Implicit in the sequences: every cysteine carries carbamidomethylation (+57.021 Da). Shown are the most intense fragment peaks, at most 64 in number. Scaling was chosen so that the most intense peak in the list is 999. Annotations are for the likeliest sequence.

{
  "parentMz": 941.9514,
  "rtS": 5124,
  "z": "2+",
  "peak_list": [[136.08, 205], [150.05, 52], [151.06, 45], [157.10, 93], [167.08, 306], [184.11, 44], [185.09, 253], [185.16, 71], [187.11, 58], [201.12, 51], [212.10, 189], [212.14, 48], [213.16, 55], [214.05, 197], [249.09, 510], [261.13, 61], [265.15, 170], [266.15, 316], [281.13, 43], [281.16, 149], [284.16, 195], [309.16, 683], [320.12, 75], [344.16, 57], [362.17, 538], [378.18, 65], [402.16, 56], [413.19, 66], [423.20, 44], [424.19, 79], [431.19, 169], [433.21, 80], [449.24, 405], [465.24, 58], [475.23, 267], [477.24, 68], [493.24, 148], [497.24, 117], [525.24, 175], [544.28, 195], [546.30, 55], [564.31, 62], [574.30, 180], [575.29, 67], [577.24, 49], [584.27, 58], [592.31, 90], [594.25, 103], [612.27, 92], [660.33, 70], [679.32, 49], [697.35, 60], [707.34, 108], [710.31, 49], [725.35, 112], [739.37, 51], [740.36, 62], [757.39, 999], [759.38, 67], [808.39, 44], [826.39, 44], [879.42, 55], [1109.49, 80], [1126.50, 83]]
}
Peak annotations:
- 265.15: y2
- 449.24: y4
- 660.33: y6
- 757.39: y7
- 249.09: b2
- 362.17: b3
- 525.24: b4
- 612.27: b5
- 725.35: b6
- 1126.50: b10
- 739.37: y7-H2O
- 740.36: y7-NH3
- 185.09: b2-CH4SO
- 344.16: b3-H2O
- 707.34: b6-H2O
- 808.39: b7-H2O
- 497.24: a4
- 584.27: a5
- 184.11: int. NP-CO
- 187.11: int. SV
- 201.12: int. SI
- 212.10: int. NP
- 261.13: int. M(+15.99)L
- 266.15: int. PSV-H2O
- 284.16: int. PSV
- 309.16: int. NPP
- 402.16: int. TADN
- 423.20: int. NPPN
- 424.19: int. M(+15.99)LY
- 493.24: int. PPNPS
- 592.31: int. PPNPSV
- 136.08: Y immonium
Best match: TM(+15.99)LYSITADNPPNPSVF (99%)
Modified residues: oxidation on M2
Share of listed intensity explained: 67%
Cleavages seen: 9 of 16
Cleavage: one end was not made by the enzyme

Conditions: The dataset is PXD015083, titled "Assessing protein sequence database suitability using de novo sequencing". Conditions of this sample: organism: Leucoraja erinacea (little skate); material: ampullae of Lorenzini hydrogel; extract: tryptic digest, MCX solid phase extraction. Digestion of the proteins employed trypsin. Fragmentation by HCD.